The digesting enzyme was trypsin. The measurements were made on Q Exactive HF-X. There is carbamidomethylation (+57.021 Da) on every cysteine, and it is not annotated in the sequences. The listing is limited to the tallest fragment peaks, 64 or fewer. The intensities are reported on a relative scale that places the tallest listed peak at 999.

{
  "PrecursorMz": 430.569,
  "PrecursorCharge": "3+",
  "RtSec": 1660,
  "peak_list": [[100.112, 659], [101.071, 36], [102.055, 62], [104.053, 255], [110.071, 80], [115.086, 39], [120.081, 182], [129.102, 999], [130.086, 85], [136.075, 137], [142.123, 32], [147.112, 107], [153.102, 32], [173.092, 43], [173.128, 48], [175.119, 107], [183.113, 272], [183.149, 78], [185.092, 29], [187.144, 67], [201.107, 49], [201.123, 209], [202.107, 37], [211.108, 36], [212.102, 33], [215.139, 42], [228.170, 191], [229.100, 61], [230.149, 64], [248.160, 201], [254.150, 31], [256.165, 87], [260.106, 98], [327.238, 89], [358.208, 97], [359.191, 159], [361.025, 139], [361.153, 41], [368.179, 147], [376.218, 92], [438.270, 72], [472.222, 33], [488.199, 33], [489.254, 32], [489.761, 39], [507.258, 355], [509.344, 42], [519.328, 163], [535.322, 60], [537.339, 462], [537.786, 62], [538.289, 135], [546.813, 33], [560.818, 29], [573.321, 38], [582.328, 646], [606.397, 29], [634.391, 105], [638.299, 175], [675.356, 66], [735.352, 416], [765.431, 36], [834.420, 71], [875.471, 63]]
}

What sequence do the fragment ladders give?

With m/z 430.569 and charge 3+, the precursor has a neutral mass of 1288.685 Da.

The y ladder begins at 19.018 (water plus a proton) and is read from the C-terminus:
y1 147.112: +128.094 = K
y2 248.160: +101.048 = T
y3 376.218: +128.058 = Q
y4 507.258: +131.040 = M
y5 638.299: +131.041 = M
y6 735.352: +97.053 = P
y7 834.420: +99.068 = V
Taking the last y ion from MH+ leaves 455.27 = an unread stretch

So far the sequence reads [455.27 Da]VPMMQTK, with masses in place of the unread parts.

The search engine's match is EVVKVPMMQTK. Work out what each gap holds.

455.27: EVVK, 455.274 by calculation
The peptide's calculated mass is 1288.688 Da.

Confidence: 0.99
Annotation: [(147.112, "y1"), (248.160, "y2"), (376.218, "y3"), (507.258, "y4"), (638.299, "y5"), (735.352, "y6"), (368.179, "y6++"), (834.420, "y7"), (129.102, "y1-H2O"), (130.086, "y1-NH3"), (230.149, "y2-H2O"), (358.208, "y3-H2O"), (359.191, "y3-NH3"), (211.108, "b2-H2O"), (438.270, "b4-H2O"), (537.339, "b5-H2O"), (634.391, "b6-H2O"), (765.431, "b7-H2O"), (102.055, "a1"), (201.123, "a2"), (327.238, "VVK internal"), (361.153, "MQT internal"), (488.199, "PMMQ internal"), (101.071, "imm Q"), (104.053, "imm M")]